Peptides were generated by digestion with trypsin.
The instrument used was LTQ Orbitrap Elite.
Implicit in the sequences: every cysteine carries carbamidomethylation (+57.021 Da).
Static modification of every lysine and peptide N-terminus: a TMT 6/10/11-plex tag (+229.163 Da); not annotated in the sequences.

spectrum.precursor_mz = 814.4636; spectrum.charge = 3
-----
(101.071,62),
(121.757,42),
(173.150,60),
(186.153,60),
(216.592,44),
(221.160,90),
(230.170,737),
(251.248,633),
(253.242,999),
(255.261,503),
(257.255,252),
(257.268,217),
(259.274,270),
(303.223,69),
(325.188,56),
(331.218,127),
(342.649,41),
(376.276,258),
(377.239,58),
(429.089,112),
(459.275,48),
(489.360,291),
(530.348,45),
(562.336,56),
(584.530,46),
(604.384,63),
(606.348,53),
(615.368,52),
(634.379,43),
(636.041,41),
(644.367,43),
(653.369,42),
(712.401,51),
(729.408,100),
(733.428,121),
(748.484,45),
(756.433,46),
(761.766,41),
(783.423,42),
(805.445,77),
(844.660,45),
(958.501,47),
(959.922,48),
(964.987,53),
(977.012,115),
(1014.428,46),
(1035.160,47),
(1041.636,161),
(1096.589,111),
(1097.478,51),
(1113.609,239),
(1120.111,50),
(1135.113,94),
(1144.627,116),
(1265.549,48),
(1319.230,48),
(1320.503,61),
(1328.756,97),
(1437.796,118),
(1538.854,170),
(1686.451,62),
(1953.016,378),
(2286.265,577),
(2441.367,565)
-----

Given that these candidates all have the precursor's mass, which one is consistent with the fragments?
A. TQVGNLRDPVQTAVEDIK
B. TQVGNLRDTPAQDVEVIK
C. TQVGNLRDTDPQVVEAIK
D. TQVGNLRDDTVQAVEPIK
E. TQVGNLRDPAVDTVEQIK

The answer is A.

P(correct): 99%
Annotation:
  230.17 cleaved tag
  2441.37 parent
  1953.02 b16
  489.36 y2
  376.28 y1
  1113.61 b8
  1538.85 b12
  331.22 b1
  733.43 y4
  1437.80 b11
  977.01 b16++
  1096.59 b8-NH3
  729.41 b5
  1328.76 y10
  805.45 b13++
  303.22 a1
  604.38 y3
  101.07 imm Q
  325.19 int(PVQ)
  615.37 b4
  459.28 b2
  530.35 a3